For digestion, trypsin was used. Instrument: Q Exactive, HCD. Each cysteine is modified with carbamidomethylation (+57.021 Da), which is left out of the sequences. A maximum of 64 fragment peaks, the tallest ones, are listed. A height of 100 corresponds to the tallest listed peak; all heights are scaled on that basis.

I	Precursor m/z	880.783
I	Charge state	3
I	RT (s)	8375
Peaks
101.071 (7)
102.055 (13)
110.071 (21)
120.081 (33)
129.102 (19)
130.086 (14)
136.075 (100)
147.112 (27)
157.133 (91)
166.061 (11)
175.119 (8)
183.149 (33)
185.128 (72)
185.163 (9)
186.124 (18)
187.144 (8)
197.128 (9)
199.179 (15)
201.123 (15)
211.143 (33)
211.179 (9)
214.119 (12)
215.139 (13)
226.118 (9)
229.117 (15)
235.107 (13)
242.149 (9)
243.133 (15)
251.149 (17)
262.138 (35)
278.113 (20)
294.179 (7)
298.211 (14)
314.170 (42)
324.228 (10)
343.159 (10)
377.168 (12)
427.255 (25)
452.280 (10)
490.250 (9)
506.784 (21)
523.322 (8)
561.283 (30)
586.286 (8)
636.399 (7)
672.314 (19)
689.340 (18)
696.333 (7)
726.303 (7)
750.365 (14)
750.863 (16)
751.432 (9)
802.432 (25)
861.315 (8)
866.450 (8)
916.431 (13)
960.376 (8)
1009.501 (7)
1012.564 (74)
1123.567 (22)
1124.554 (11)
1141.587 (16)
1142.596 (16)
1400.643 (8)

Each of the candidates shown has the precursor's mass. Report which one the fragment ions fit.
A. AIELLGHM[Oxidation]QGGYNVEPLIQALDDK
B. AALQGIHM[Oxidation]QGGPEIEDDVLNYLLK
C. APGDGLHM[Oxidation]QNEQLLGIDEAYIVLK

Choice A (AIELLGHM[Oxidation]QGGYNVEPLIQALDDK). In terms of matched b and y ions, the counts are 16 for A, 2 for B and 2 for C.

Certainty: 99%
Fragment assignments:
y_1	147.112
y_2	262.138
y_3	377.168
y_4	490.250
y_5	561.283
y_6	689.340
y_7	802.432
y_9	1012.564
y_9 2+	506.784
b_2	185.128
b_3	314.170
b_4	427.255
b_9	1009.501
b_11	1123.567
b_13	1400.643
b_14 2+	750.365
y_1-H2O	129.102
y_1-NH3	130.086
y_6-NH3	672.314
a_2	157.133
PL-CO internal	183.149
NV-CO internal	186.124
VE-CO internal	201.123
PL internal	211.143
NV internal	214.119
IE-CO internal	215.139
VE internal	229.117
IQ internal	242.149
IE internal	243.133
YN internal	278.113
PLI internal	324.228
NVE internal	343.159
PLIQA internal	523.322
imm. Q	101.071
imm. E	102.055
imm. H	110.071
imm. Y	136.075
b_14 2+ 13C	750.863